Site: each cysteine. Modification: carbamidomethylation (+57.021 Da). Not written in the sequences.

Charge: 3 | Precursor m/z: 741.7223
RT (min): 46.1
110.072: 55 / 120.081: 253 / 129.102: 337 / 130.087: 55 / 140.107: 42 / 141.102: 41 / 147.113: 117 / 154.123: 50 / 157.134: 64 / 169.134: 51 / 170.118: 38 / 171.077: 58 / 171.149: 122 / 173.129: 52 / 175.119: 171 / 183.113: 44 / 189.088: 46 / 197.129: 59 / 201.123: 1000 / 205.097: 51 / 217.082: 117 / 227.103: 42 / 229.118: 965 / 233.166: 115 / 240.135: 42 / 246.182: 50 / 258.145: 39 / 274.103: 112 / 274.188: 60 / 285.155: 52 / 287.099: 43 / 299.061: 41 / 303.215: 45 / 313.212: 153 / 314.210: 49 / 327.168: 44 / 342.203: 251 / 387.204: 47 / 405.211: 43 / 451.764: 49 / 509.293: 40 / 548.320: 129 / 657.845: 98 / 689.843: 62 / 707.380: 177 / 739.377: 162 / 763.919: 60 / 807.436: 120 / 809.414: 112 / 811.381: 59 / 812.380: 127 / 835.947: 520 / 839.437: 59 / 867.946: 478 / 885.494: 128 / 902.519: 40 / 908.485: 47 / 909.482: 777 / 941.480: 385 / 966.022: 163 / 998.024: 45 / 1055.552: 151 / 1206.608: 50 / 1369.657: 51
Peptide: DLLFGSIVAM(ox)EEPTRPIYR, almost certain, 99%
PTMs: oxidation on M10; Precursor error: +2.0 ppm; Bonds covered: 9 of 18; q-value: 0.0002; Organism: Mus musculus; Observed mass: 2222.145 Da; Residues the ladder does not order: D1-L2, S6-I7, A9-E12, P13-R15, P16-Y18
Identified fragments: 120.081 -> F immonium; 175.119 -> y1; 201.123 -> a2; 205.097 -> internal FG; 227.103 -> internal EP; 229.118 -> b2; 240.135 -> internal GSI-H2O; 258.145 -> internal GSI; 314.210 -> a3; 342.203 -> b3; 405.211 -> internal LFGS; 451.764 -> y7^2; 548.320 -> y4; 657.845 -> y11-CH4SO^2; 689.843 -> y11^2; 707.380 -> y12-CH4SO^2; 739.377 -> y12^2; 807.436 -> y14-CH4SO^2; 835.947 -> y15-CH4SO^2; 839.437 -> y14^2; 867.946 -> y15^2; 885.494 -> y7-NH3; 902.519 -> y7; 909.482 -> y16-CH4SO^2; 941.480 -> y16^2; 966.022 -> y17-CH4SO^2; 998.024 -> y17^2

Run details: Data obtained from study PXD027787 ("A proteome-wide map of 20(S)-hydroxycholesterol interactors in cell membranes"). The sample was taken from Mus musculus. Conditions of this sample: strain: NIH3T3; material: cell lysate; extract: biotinylated 20(S)-hydroxycholesterol probe pulldown. The proteins were cleaved with trypsin. For these spectra the fragmentation method was HCD.